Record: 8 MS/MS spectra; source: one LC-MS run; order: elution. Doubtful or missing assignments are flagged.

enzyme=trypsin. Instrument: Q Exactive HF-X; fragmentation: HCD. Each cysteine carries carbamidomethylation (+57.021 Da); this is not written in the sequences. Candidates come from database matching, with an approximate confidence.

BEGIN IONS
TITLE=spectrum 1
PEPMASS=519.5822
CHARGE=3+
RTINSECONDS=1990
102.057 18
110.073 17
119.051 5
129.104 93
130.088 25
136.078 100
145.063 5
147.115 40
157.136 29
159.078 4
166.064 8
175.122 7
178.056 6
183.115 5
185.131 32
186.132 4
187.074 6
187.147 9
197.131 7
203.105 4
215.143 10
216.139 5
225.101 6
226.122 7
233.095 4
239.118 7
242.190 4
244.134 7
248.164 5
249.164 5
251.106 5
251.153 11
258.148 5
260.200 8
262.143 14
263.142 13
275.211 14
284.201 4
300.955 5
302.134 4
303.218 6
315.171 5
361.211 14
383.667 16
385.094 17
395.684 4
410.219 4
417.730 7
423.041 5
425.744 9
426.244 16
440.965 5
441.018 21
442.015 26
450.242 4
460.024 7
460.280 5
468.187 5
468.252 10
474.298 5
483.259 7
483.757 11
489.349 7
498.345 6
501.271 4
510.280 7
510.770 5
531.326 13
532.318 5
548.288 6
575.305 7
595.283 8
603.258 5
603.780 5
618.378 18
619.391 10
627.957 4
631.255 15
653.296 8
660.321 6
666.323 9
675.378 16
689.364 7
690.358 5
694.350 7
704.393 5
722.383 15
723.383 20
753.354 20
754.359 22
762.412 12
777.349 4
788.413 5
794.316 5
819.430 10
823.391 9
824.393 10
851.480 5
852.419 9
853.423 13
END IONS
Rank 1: YDSHGAYSGSGLVDK isolated at M+1 (almost certain)
Molecular formula: C67H98N18O25 | Theoretical neutral mass: 1554.6951 Da
Annotated peaks:
136.078 → Y immonium
129.104 → y(1)-18
147.115 → y(1)
130.088 → y(1)-17
110.073 → H immonium
675.378 → y(7)
631.255 → b(6)
262.143 → y(2)
361.211 → y(3)
531.326 → y(5)
762.412 → y(8)
244.134 → y(2)-18
794.316 → b(7)
251.106 → a(2)
258.148 → internal SGL
603.258 → a(6)
315.171 → internal GSGL
474.298 → y(4)

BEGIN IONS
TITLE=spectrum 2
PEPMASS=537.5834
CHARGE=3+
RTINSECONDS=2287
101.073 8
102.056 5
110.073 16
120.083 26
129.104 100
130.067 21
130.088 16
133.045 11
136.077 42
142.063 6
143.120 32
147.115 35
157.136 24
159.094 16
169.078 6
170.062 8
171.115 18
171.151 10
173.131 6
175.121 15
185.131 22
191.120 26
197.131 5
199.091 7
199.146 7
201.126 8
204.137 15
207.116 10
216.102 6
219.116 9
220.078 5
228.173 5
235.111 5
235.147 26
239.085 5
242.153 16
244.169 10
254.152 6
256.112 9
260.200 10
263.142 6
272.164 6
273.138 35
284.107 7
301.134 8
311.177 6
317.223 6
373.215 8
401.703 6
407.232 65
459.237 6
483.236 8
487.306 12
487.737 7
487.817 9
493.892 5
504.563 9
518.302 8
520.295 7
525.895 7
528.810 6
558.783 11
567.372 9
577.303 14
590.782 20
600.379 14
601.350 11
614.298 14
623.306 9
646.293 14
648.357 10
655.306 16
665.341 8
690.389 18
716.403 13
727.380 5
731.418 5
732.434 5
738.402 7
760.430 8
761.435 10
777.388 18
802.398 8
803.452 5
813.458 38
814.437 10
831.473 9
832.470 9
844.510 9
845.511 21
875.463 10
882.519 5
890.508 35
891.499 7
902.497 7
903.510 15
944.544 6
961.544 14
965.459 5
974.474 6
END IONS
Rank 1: NWESQYHM[Oxidation]TLER isolated at M+1 (highly likely)
Molecular formula: C69H100N20O23S | Theoretical neutral mass: 1608.6991 Da
Annotated peaks:
136.077 → Y immonium
273.138 → a(2)
590.782 → y(9)^2+
159.094 → W immonium
110.073 → H immonium
655.306 → y(10)^2+
175.121 → y(1)
646.293 → y(10)-18^2+
558.783 → y(9)-64^2+
623.306 → y(10)-64^2+
518.302 → y(4)
301.134 → b(2)
483.236 → y(7)^2+
101.073 → Q immonium
665.341 → y(5)
802.398 → y(6)
738.402 → y(6)-64
284.107 → b(2)-17
401.703 → y(6)^2+
102.056 → E immonium
965.459 → y(7)

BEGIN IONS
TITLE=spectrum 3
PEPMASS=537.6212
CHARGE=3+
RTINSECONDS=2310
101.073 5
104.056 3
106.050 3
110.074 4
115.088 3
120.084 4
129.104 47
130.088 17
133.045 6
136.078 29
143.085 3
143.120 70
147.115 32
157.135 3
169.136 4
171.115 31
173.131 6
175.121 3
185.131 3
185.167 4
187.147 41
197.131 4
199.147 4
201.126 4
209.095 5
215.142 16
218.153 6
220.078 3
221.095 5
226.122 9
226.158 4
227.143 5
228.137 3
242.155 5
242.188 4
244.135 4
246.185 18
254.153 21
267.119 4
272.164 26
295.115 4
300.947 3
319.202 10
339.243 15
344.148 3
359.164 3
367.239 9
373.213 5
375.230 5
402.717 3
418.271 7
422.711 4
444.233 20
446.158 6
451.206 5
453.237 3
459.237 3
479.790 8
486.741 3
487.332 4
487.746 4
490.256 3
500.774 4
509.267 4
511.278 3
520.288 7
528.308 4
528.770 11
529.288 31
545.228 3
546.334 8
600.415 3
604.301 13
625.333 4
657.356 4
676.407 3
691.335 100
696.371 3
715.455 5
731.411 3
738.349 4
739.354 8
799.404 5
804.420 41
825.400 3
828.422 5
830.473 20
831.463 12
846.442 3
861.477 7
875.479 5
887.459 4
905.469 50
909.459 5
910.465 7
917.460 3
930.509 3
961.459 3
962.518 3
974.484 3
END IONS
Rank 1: LKYMIDDGQQVTAK isolated at M+1 (almost certain)
Molecular formula: C70H116N18O23S | Theoretical neutral mass: 1608.8181 Da
Annotated peaks:
129.104 → y(1)-18
147.115 → y(1)
136.078 → Y immonium
130.088 → y(1)-17
528.770 → y(10)-18^2+
319.202 → y(3)
546.334 → y(5)
418.271 → y(4)
218.153 → y(2)
828.422 → y(8)-18
101.073 → Q immonium
242.188 → b(2)
657.356 → y(6)-17
201.126 → y(2)-17
731.411 → y(7)
961.459 → y(9)
846.442 → y(8)
104.056 → M immonium

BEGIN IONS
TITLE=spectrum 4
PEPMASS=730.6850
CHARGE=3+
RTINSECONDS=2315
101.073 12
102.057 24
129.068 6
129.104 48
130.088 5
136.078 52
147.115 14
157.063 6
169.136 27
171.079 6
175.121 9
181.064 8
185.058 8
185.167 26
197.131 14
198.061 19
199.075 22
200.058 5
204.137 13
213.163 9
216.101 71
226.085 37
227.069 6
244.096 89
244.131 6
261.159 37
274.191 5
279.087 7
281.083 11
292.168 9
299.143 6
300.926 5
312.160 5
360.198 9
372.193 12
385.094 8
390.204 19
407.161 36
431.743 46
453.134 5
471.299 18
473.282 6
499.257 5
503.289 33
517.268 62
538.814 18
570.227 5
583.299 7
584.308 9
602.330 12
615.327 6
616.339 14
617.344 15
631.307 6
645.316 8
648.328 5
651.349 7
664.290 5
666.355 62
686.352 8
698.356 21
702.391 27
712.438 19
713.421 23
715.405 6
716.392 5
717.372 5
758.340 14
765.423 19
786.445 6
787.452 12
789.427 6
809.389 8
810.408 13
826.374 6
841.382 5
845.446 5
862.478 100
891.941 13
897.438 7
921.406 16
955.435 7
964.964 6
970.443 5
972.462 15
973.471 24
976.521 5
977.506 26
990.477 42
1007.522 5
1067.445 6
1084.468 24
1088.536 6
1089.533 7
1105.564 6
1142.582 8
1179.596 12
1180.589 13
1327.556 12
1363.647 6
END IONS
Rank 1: NEYYKQEEQDPVYLENK isolated at M+1 (almost certain)
Molecular formula: C97H141N23O35 | Theoretical neutral mass: 2187.9960 Da
Annotated peaks:
862.478 → y(7)
244.096 → b(2)
216.101 → a(2)
666.355 → y(5)
136.078 → Y immonium
129.104 → y(1)-18
431.743 → y(7)^2+
226.085 → b(2)-18
261.159 → y(2)
407.161 → b(3)
503.289 → y(4)
169.136 → internal PV-28
977.506 → y(8)
1084.468 → b(8)
102.057 → E immonium
973.471 → y(15)^2+
765.423 → y(6)
390.204 → y(3)
147.115 → y(1)
197.131 → internal PV
891.941 → y(14)^2+
810.408 → y(13)^2+
602.330 → internal PVYLE
372.193 → y(3)-18
101.073 → Q immonium
1327.556 → b(10)
584.308 → internal YYKQ 13C
360.198 → internal PVY
292.168 → internal YK
583.299 → internal YYKQ
955.435 → b(7)
1089.533 → y(9)-17 13C
1088.536 → y(9)-17
227.069 → b(2)-17
1105.564 → y(9)
473.282 → internal PVYL
826.374 → b(6)
1363.647 → y(11)
1067.445 → b(8)-17
244.131 → y(2)-17
964.964 → y(15)-17^2+
664.290 → b(10)^2+
845.446 → y(7)-17
130.088 → y(1)-17
570.227 → b(4)
312.160 → internal DPV

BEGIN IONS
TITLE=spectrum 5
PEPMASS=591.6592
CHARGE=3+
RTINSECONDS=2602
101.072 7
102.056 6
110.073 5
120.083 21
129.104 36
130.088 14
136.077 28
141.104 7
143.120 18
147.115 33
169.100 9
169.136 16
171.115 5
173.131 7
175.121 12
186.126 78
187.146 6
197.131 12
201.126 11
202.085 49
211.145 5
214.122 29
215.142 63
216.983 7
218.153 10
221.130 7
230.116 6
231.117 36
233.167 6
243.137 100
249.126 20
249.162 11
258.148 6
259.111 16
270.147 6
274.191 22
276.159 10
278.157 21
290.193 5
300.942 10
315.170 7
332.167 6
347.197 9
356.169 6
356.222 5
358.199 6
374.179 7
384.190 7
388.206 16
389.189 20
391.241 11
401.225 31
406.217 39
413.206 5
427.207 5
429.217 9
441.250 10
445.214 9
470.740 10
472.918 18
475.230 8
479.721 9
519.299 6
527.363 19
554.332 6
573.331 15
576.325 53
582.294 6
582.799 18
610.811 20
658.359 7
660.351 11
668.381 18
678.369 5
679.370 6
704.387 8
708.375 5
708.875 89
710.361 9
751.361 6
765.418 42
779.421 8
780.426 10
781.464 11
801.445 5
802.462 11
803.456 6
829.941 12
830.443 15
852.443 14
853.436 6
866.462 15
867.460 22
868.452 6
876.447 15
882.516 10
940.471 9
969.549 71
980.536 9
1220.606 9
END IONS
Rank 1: IELPVTDKGEETIAEK isolated at M+1 (almost certain)
Molecular formula: C77H130N18O29 | Theoretical neutral mass: 1770.9251 Da
Annotated peaks:
243.137 → b(2)
708.875 → y(13)^2+
215.142 → a(2)
765.418 → y(14)^2+
129.104 → y(1)-18
147.115 → y(1)
610.811 → y(11)^2+
472.918 → y(13)^3+
830.443 → y(15)^2+ 13C
876.447 → y(8)
130.088 → y(1)-17
829.941 → y(15)^2+
660.351 → y(12)^2+
276.159 → y(2)
1220.606 → y(11)
347.197 → y(3)
704.387 → b(13)-18^2+
315.170 → internal KGE
102.056 → E immonium
258.148 → y(2)-18
356.222 → b(3)
413.206 → internal PVTD

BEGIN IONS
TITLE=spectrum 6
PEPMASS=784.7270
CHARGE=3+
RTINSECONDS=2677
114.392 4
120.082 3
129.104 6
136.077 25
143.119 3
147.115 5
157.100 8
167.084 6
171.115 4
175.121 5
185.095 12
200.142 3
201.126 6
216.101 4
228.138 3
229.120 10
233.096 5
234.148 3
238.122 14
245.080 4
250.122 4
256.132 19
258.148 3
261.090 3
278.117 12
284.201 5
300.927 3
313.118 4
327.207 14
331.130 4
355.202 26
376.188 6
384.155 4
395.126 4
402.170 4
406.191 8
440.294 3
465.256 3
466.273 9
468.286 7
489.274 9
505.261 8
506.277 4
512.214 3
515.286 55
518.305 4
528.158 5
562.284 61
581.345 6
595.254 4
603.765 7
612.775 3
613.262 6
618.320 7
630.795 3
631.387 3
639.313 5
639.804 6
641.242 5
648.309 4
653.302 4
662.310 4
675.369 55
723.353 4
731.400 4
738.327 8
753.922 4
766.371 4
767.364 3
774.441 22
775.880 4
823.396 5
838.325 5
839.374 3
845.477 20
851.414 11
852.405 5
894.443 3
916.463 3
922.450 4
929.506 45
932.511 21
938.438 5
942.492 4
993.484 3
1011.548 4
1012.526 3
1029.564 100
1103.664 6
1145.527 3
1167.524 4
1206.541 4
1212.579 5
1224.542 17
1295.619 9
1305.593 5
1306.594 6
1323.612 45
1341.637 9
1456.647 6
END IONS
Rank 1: GGTDAGAAHISNN[Deamidated]GVPSAVIGVCAR (highly likely); alternatively GGTDAGAAHISN[Deamidated]NGVPSAVIGVCAR (less likely)
Molecular formula: C96H158N32O35S | Theoretical neutral mass: 2351.1288 Da
Annotated peaks (first sequence):
1029.564 → y(10)
562.284 → y(5)
675.369 → y(6)
515.286 → y(10)^2+
1323.612 → b(15)
355.202 → internal VPSA
774.441 → y(7)
932.511 → y(9)
845.477 → y(8)
256.132 → internal PSA
1224.542 → b(14)
238.122 → internal PSA-18
185.095 → internal PS
851.414 → b(10)
1295.619 → a(15)
738.327 → b(9)
505.261 → y(4)
157.100 → internal GV
406.191 → y(3)
468.286 → internal PSAVI
603.765 → b(14)-18^2+
1306.594 → b(15)-17
167.084 → internal PS-18
201.126 → internal IS
129.104 → internal GV-28
175.121 → y(1)
938.438 → b(11)
1305.593 → b(15)-18
284.201 → internal AVI
1011.548 → y(10)-18
402.170 → b(5)
653.302 → b(15)-18^2+
1167.524 → b(13)
331.130 → b(4)
662.310 → b(15)^2+
171.115 → internal AV
216.101 → b(3)
313.118 → b(4)-18
1206.541 → b(14)-18
384.155 → b(5)-18
506.277 → y(10)-18^2+
612.775 → b(14)^2+
143.119 → internal AV-28
512.214 → b(7)-18
258.148 → internal SAV

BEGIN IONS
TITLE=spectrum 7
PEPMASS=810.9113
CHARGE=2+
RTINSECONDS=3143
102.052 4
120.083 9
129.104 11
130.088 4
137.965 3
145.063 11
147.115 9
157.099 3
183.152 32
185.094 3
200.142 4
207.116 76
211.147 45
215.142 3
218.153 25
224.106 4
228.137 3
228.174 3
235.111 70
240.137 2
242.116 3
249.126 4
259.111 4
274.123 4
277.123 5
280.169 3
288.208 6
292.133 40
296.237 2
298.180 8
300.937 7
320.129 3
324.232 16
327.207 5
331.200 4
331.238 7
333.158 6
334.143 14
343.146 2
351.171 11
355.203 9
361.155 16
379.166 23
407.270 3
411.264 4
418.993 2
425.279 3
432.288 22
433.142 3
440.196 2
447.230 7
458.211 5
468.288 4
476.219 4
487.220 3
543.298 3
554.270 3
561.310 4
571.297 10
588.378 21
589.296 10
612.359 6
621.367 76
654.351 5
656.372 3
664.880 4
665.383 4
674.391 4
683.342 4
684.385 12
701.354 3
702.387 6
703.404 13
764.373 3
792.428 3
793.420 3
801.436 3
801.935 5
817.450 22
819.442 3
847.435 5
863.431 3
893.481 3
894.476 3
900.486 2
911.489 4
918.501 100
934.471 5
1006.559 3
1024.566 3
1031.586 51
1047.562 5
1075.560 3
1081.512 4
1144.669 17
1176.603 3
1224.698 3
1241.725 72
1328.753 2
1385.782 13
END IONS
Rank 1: DAEKELAVMETDLR isolated at M+1 (less likely)
Annotated peaks:
288.208 → y(2)
934.471 → y(8)
1047.562 → y(9)
1176.603 → y(10)
863.431 → y(7)
764.373 → y(6)

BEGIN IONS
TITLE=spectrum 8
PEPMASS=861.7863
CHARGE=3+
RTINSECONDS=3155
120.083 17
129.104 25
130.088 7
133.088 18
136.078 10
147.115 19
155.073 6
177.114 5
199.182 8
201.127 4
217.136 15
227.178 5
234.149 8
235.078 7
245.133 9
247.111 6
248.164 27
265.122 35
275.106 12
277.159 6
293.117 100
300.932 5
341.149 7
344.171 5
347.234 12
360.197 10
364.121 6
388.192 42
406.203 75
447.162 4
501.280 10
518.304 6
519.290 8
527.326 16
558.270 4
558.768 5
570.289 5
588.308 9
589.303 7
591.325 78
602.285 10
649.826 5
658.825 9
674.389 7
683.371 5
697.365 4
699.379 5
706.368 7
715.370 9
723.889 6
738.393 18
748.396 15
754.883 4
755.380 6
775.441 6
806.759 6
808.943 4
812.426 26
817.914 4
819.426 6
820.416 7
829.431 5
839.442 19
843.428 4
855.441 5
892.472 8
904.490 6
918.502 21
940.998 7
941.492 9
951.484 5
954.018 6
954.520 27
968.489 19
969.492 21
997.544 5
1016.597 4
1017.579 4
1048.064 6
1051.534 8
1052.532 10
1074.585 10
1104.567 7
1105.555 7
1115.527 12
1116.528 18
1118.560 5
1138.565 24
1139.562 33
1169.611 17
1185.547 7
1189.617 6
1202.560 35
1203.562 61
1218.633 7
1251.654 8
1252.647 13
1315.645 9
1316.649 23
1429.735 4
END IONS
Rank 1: FPGGETLTYGLKEDGVGITEGNLSK isolated at M+1 (almost certain)
Molecular formula: C114H180N28O40 | Theoretical neutral mass: 2581.2912 Da
Annotated peaks:
812.426 → y(24)^3+
129.104 → y(1)-18
918.502 → y(9)
147.115 → y(1)
1169.611 → y(23)^2+
120.083 → F immonium
217.136 → a(2)
748.396 → y(7)
347.234 → y(3)
1074.585 → y(11)
1052.532 → b(21)-18^2+
501.280 → y(5)-17
136.078 → Y immonium
715.370 → y(14)-17^2+
245.133 → b(2)
941.492 → y(18)^2+ 13C
234.149 → y(2)
130.088 → y(1)-17
1218.633 → b(24)^2+
940.998 → y(18)^2+
723.889 → y(14)^2+
518.304 → y(5)
1048.064 → y(20)^2+
1189.617 → y(12)
755.380 → b(14)^2+ 13C
1118.560 → b(22)^2+
997.544 → y(19)^2+
855.441 → prec-18^3+
754.883 → b(14)^2+
808.943 → y(16)^2+
1429.735 → y(14)-17
697.365 → b(13)^2+
1017.579 → y(10)